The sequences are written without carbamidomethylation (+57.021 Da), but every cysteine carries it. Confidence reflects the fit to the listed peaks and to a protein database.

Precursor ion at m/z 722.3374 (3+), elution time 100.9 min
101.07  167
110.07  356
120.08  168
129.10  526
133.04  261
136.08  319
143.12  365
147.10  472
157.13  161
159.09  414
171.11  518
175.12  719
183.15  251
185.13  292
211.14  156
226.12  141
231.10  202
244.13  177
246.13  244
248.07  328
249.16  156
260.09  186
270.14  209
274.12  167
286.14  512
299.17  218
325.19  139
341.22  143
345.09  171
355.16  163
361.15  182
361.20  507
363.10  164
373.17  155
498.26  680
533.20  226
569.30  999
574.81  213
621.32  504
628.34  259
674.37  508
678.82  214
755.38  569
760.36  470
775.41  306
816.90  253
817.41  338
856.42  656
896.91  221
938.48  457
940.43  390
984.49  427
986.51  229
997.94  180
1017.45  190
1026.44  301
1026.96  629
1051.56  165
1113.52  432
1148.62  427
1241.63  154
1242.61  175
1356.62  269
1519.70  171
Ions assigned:
| m/z | ion |
|---|---|
| 175.12 | y1 |
| 361.20 | y2 |
| 498.26 | y3 |
| 569.30 | y4 |
| 755.38 | y5 |
| 856.42 | y6 |
| 984.49 | y7 |
| 1113.52 | y8 |
| 1241.63 | y9 |
| 621.32 | y9++ |
| 678.82 | y10++ |
| 1519.70 | y11 |
| 760.36 | y11++ |
| 816.90 | y12++ |
| 896.91 | y13++ |
| 940.43 | y14++ |
| 997.94 | y15++ |
| 1026.44 | y16++ |
| 171.11 | b2 |
| 286.14 | b3 |
| 373.17 | b4 |
| 533.20 | b5 |
| 1017.45 | y16-H2O++ |
| 355.16 | b4-H2O |
| 143.12 | a2 |
| 244.13 | int. DK |
| 246.13 | int. CL-CO |
| 248.07 | int. SC |
| 260.09 | int. GDS |
| 274.12 | int. CL |
| 345.09 | int. DSC-H2O |
| 361.15 | int. SCL |
| 363.10 | int. DSC |
| 101.07 | imm Q |
| 110.07 | imm H |
| 133.04 | imm C(cam) |
| 136.08 | imm Y |
| 159.09 | imm W |
Call: LGDSCLYDKEQTWAHWR, probability 99%
Modifications: only the fixed ones; Calculated mass: 2163.9796 Da; Precursor mass error: +5.0 ppm; Explained intensity: 65%; Cleavages seen: 16 of 16; Source protein: Uncharacterized protein (CHLRE_03g200950v5, A8IXN7)

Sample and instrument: The sample was taken from Chlamydomonas reinhardtii. Sample conditions: strain: 21gr (CC-1690, mt+); genotype: wild type; material: cilia. Digestion of the proteins employed trypsin. Spectra were recorded on Q Exactive HF using HCD fragmentation.